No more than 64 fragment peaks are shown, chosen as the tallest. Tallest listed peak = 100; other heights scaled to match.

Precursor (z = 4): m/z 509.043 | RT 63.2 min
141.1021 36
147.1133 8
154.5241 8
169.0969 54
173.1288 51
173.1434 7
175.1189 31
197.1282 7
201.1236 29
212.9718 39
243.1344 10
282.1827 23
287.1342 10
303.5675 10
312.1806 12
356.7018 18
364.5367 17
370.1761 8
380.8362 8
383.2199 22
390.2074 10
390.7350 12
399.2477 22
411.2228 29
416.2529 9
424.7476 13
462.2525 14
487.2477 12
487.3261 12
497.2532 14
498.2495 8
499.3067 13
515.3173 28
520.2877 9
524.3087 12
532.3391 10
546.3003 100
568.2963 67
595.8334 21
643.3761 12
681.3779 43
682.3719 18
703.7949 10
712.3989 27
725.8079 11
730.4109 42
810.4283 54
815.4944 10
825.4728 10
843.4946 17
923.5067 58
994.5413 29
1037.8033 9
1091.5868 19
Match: KISSVQSIVPALEIANAHR
Estimated confidence: secure, 99%
PTMs: none; Elemental formula: C89H153N27O27; Share of listed intensity explained: 79%; Cleavages seen: 15 of 18; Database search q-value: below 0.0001; Source protein: 60 kDa heat shock protein, mitochondrial (HSPD1, P31081); Position in protein: 250-268; Measured neutral mass: 2032.143 Da
Peak annotations: int(PA-CO) 141.1021, int(PA) 169.0969, int(IS-CO) 173.1288, y1 175.1189, int(VP) 197.1282, int(IS) 201.1236, int(LE) 243.1344, int(PAL) 282.1827, y2 312.1806, b7-H2O++ 356.7018, y10+++ 364.5367, y3 383.2199, int(PALE) 411.2228, b4 416.2529, y8++ 462.2525, a5 487.3261, y4 497.2532, b5 515.3173, int(PALEI) 524.3087, y10++ 546.3003, y5 568.2963, y11++ 595.8334, b6 643.3761, y6 681.3779, b7-H2O 712.3989, b7 730.4109, y7 810.4283, a8 815.4944, b8-H2O 825.4728, b8 843.4946, y8 923.5067, y9 994.5413, y10 1091.5868

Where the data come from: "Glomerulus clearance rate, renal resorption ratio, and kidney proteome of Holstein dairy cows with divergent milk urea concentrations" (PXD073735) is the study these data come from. This sample is of Bos taurus origin. Recorded for this sample: strain: German Holstein; material: kidney cortex and medulla; medium: total mixed ration, 15% crude protein. The digestion used trypsin. Source instrument: Q Exactive HF.